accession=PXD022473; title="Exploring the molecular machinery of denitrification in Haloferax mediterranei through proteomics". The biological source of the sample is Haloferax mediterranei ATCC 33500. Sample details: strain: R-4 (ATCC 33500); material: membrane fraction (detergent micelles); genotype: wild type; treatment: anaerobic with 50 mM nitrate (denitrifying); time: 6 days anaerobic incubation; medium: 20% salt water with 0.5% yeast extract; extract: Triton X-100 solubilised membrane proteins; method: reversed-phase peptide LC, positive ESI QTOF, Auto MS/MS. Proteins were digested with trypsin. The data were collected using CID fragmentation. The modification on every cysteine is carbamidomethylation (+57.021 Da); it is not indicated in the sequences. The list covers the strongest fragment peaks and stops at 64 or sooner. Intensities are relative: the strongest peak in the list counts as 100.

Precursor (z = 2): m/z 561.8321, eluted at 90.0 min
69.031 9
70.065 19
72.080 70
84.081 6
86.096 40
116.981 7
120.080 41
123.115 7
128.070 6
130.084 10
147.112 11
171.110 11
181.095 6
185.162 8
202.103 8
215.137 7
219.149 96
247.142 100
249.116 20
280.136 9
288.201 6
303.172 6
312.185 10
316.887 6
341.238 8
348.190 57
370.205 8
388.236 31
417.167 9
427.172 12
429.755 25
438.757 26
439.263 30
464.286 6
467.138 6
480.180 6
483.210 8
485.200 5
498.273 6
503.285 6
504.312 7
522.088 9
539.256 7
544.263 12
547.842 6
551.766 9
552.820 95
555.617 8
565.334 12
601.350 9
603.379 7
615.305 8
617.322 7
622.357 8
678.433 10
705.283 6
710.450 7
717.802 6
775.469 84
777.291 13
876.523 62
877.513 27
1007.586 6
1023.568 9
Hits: {"VFTPLTGFLK": "99%"}
Modifications: none | Chemical formula: C56H87N11O13 | Share of listed intensity explained: 68% | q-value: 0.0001 | Observed mass: 1121.650 Da | Residues whose order the peaks leave open: P4-L5, G7-L9
Annotation: b2 = 247.142 | a2 = 219.149 | precursor-H2O++ = 552.820 | y7 = 775.469 | immonium V = 72.080 | y8 = 876.523 | b3 = 348.190 | immonium F = 120.080 | immonium L/I = 86.096 | y7++ = 388.236 | y8++ = 438.757 | y8-H2O++ = 429.755 | immonium P = 70.065 | y5 = 565.334 | y1 = 147.112 | y1-NH3 = 130.084 | y9 = 1023.568 | internal LT = 215.137 | immonium K-NH3 = 84.081 | y9-H2O++ = 503.285 | y4 = 464.286